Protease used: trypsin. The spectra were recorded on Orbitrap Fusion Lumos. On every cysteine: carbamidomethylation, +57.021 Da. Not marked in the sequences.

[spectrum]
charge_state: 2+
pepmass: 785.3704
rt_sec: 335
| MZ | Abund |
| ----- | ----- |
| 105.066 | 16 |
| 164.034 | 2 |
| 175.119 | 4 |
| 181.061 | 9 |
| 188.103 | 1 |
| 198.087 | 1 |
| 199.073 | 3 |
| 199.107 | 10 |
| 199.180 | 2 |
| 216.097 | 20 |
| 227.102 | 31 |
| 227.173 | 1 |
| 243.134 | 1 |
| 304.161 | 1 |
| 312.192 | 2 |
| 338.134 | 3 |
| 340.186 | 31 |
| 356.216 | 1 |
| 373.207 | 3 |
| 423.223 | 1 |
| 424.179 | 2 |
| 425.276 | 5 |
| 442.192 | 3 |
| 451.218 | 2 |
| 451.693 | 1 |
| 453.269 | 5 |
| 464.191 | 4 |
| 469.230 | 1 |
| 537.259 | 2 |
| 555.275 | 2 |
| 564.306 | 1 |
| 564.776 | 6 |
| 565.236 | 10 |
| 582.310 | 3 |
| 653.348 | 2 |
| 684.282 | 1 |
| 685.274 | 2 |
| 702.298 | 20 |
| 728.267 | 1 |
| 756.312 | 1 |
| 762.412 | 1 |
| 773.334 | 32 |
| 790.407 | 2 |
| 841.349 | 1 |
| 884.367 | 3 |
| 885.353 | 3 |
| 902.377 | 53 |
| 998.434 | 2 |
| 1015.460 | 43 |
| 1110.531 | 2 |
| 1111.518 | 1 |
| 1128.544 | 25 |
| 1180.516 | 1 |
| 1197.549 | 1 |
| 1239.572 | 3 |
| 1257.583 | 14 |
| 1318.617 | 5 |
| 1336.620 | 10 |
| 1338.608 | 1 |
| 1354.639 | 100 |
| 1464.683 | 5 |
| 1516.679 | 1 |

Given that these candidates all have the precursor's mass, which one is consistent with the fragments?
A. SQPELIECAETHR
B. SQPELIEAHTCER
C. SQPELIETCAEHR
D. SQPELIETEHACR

B, i.e. SQPELIEAHTCER.

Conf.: 0.99
Labelled peaks: 175.119: y1+, 304.161: y2+, 464.191: y3+, 565.236: y4+, 702.298: y5+, 773.334: y6+, 902.377: y7+, 451.693: y7++, 1015.460: y8+, 1128.544: y9+, 564.776: y9++, 1257.583: y10+, 1354.639: y11+, 216.097: b2+, 442.192: b4+, 555.275: b5+, 684.282: y5-H2O+, 685.274: y5-NH3+, 756.312: y6-NH3+, 884.367: y7-H2O+, 885.353: y7-NH3+, 998.434: y8-NH3+, 1110.531: y9-H2O+, 1111.518: y9-NH3+, 1239.572: y10-H2O+, 1336.620: y11-H2O+, 1464.683: y12-H2O+, 198.087: b2-H2O+, 199.073: b2-NH3+, 424.179: b4-H2O+, 188.103: a2+, 199.107: int PE-CO, 199.180: int LI-CO, 227.102: int PE, 227.173: int LI, 243.134: int EL, 340.186: int PEL, 356.216: int ELI, 453.269: int PELI, 582.310: int PELIE, 653.348: int PELIEA